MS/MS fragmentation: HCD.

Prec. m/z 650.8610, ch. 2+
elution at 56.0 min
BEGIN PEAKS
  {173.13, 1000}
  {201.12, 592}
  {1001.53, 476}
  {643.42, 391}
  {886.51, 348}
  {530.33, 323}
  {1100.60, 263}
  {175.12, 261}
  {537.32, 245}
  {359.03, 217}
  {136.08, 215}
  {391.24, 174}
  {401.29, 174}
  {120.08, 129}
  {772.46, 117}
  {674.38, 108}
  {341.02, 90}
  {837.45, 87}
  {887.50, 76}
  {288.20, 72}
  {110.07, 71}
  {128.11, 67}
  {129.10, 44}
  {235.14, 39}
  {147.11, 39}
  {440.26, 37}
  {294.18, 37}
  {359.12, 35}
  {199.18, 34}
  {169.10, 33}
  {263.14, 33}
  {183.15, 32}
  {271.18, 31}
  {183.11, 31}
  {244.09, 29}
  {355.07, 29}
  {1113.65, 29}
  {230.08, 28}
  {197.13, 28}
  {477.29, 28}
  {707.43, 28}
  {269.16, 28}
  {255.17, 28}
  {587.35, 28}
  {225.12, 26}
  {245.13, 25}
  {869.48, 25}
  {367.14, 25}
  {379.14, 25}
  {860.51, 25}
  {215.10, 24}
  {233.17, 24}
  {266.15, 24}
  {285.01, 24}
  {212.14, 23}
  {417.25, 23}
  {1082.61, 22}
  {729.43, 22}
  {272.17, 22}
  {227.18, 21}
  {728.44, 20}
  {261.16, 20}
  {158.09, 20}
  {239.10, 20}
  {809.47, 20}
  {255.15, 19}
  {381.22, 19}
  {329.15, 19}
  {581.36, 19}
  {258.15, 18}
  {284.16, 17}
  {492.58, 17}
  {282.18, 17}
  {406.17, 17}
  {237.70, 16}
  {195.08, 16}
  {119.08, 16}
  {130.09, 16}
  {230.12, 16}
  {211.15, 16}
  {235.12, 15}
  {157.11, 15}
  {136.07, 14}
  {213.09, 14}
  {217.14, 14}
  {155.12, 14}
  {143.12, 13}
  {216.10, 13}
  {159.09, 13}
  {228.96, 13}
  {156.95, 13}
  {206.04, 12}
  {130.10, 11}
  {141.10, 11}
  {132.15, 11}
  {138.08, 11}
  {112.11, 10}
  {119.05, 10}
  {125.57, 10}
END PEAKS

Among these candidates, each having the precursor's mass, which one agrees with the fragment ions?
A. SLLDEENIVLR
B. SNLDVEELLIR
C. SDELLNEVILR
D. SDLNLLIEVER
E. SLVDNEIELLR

Selected: E, SLVDNEIELLR. How many b and y ions match? 4 for A, 5 for B, 3 for C, 1 for D and 10 for E.

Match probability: 0.99
Matched peaks:
m/z 175.12: y1
m/z 288.20: y2
m/z 401.29: y3
m/z 530.33: y4
m/z 643.42: y5
m/z 772.46: y6
m/z 886.51: y7
m/z 1001.53: y8
m/z 1100.60: y9
m/z 201.12: b2
m/z 157.11: y1-H2O
m/z 158.09: y1-NH3
m/z 271.18: y2-NH3
m/z 869.48: y7-NH3
m/z 183.11: b2-H2O
m/z 282.18: b3-H2O
m/z 173.13: a2
m/z 199.18: internal LL-CO
m/z 215.10: internal VD
m/z 216.10: internal NE-CO
m/z 227.18: internal LL
m/z 230.08: internal DN
m/z 244.09: internal NE
m/z 329.15: internal VDN
m/z 359.12: internal DNE